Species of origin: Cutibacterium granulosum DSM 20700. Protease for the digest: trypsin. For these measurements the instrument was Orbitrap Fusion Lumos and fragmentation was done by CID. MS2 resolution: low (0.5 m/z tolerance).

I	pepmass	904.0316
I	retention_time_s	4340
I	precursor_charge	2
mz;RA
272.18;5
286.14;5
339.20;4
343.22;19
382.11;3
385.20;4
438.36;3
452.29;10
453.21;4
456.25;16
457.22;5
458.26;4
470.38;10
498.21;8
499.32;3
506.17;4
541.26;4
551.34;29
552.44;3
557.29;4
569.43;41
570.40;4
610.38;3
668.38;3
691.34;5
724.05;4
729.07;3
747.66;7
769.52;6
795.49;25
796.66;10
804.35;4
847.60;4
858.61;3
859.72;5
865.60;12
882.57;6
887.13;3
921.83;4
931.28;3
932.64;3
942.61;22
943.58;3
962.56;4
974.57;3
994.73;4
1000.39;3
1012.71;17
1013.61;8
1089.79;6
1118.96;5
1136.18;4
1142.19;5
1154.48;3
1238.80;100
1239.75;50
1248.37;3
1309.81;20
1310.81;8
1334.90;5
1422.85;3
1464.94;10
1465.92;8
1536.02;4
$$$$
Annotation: {"y2": 272.18, "y3": 343.22, "b4": 385.20, "y4-H2O": 438.36, "y4": 456.25, "y4 13C": 457.22, "a5": 470.38, "b6-H2O or y5-H2O": 551.34, "y5 or b6": 569.43, "y14++": 747.66, "y7": 795.49, "y7 13C": 796.66, "b9-H2O": 847.60, "b9": 865.60, "y8": 942.61, "y8 13C": 943.58, "b10-H2O": 994.73, "b10": 1012.71, "y11": 1238.80, "y11 13C": 1239.75, "y12": 1309.81, "y12 13C": 1310.81, "b13-NH3": 1334.90, "y13": 1422.85, "b14": 1464.94, "b14 13C": 1465.92, "b15": 1536.02}
Candidate sequences:
1. VTLALAPQAFPELIAPR, 99%
PTMs: none | Formula: C85H139N21O22 | Calculated monoisotopic mass: 1806.0404 Da | Share of listed intensity explained: 73% | Cleavages seen: 9 of 16 | From protein: Mur ligase middle domain protein (H641_08021, U1GBG3) | Residues: 51-67 | Stretches of unproven order: V1-L3, P7-A9, P11-L13, P16-R17